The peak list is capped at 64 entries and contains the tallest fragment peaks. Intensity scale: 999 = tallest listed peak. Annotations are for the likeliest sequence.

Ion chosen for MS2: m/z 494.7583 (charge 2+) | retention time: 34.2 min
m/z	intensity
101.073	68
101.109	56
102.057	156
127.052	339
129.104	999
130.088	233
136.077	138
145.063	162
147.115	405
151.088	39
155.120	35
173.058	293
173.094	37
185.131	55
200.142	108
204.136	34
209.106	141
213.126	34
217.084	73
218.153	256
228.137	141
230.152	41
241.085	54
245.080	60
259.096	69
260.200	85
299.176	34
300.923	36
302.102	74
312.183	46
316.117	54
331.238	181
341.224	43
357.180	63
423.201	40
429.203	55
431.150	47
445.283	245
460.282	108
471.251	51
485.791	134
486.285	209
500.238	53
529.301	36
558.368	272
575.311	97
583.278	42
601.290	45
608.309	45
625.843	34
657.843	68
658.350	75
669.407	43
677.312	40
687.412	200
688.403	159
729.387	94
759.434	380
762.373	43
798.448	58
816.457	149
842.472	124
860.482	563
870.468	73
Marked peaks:
- y1-18, 129.104
- y1, 147.115
- b2, 173.058
- y5, 558.368
- y2, 218.153
- y4, 445.283
- y1-17, 130.088
- y6, 687.412
- y3, 331.238
- a2, 145.063
- Imm-E, 102.057
- y7, 816.457
- y2-18, 200.142
- b3, 302.102
- int. EIN, 357.180
- y7-18, 798.448
- Imm-K, 101.109
- b4, 431.150
- y6-18, 669.407
- int. INI, 341.224
- int. NIA, 299.176
Potential peptides:
#1 GDEEINIAK: 0.99
Error: +14.9 ppm
Bond coverage: 7 of 8
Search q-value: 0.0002
From protein: RNA polymerase sigma factor SigA (rpoD, A0AB35G0F0)
Further peaks fit a co-eluting peptide: KTALDEALK, 2+, precursor 494.79. Ions: b2 230.152, y2 260.200, y4 460.282, b5 529.301, y5 575.311, b6 658.350, b7 729.387, y7 759.434, b8 842.472, y8 860.482

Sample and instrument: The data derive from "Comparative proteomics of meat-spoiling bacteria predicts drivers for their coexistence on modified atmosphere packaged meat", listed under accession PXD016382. Experimental condition: material: bacterial cells; medium: meat simulation medium; time: exponential growth phase. Protein digestion was performed with trypsin. Peptides were fragmented with HCD and the spectra were recorded on Q Exactive HF-X.